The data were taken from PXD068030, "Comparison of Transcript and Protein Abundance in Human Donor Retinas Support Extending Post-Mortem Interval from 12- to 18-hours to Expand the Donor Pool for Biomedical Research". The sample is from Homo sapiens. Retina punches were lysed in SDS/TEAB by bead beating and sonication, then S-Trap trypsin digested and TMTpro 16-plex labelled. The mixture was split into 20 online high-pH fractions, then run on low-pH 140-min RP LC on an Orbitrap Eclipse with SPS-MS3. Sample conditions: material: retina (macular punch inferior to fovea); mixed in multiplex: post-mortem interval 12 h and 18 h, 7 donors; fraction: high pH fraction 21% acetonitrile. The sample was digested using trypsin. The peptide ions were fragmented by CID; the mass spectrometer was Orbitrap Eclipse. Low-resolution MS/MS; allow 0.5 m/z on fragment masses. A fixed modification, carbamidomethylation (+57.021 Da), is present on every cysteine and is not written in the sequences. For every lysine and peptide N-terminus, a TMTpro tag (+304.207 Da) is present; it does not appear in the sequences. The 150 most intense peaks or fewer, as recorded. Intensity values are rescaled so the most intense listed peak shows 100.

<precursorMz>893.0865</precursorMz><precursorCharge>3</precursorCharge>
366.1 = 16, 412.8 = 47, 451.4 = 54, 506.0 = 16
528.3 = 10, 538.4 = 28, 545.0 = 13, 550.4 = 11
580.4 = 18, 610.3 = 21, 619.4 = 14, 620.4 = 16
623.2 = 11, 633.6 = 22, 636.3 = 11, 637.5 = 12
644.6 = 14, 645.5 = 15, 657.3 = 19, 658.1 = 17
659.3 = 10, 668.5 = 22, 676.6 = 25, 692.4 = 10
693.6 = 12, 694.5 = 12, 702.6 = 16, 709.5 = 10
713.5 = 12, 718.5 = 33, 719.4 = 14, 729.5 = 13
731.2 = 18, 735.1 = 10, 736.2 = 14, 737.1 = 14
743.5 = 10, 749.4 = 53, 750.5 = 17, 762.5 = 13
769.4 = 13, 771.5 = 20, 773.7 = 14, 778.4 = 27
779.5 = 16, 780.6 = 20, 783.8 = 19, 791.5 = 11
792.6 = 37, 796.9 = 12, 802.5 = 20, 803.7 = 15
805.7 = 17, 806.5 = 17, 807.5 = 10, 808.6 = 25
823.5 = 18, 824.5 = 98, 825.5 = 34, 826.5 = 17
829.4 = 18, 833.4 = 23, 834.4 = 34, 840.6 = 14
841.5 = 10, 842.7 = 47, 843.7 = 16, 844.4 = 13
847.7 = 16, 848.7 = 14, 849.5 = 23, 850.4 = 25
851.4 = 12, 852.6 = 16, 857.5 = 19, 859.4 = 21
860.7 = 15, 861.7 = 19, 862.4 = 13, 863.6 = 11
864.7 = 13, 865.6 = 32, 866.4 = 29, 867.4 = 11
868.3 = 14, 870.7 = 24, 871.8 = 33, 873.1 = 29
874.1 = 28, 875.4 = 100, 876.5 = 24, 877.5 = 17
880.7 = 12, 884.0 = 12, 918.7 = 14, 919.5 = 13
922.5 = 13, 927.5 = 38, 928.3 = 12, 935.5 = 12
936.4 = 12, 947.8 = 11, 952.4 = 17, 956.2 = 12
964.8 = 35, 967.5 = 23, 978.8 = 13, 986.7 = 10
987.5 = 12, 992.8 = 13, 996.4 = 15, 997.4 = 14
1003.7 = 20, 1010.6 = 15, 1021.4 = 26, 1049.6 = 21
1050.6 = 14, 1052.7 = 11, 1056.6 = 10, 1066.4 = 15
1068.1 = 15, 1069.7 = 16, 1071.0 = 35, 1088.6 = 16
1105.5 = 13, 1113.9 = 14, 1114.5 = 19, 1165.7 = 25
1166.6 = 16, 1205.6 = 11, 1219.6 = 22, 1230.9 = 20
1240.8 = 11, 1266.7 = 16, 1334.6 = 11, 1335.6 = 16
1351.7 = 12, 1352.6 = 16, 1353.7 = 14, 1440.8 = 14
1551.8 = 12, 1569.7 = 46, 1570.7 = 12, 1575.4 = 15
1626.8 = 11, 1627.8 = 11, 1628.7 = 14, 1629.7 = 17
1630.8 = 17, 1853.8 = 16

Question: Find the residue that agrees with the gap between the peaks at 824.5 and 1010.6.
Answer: The residue mass of tryptophan (W) is 186.1, which matches the gap of 186.1.

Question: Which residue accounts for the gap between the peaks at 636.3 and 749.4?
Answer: Peak-to-peak difference 113.1; matches leucine or isoleucine (L/I), residue mass 113.1.

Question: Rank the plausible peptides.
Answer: SDELPNQMSMDDWPEM(+15.99)K
Certainty: near certain, 98%

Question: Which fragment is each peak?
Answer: y(1) at 451.4; y(4) at 824.5; y(4)^2 at 412.8; y(5) at 1010.6; y(7) at 1240.8; y(11)^2 at 859.4; y(13)^2 at 964.8; y(14)^2 at 1021.4; b(3) at 636.3; b(4) at 749.4; b(7) at 1088.6; b(8) at 1219.6; b(8)^2 at 610.3; b(12)^2 at 834.4; b(13) at 1853.8; b(13)^2 at 927.5; y(2)-H2O at 580.4; b(4) 13C at 750.5; y(4) 13C at 825.5

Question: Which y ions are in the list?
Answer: y1, y4, y5, y7, y11, y13 and y14.

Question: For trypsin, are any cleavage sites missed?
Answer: None were missed.

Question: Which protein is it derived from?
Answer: Alpha-methylacyl-CoA racemase (AMACR, Q9UHK6), residues 252 to 268.

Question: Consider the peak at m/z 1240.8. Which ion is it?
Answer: Ion y(7) is the peak at m/z 1240.8: the last 7 residues (DDWPEMK), charge 1+.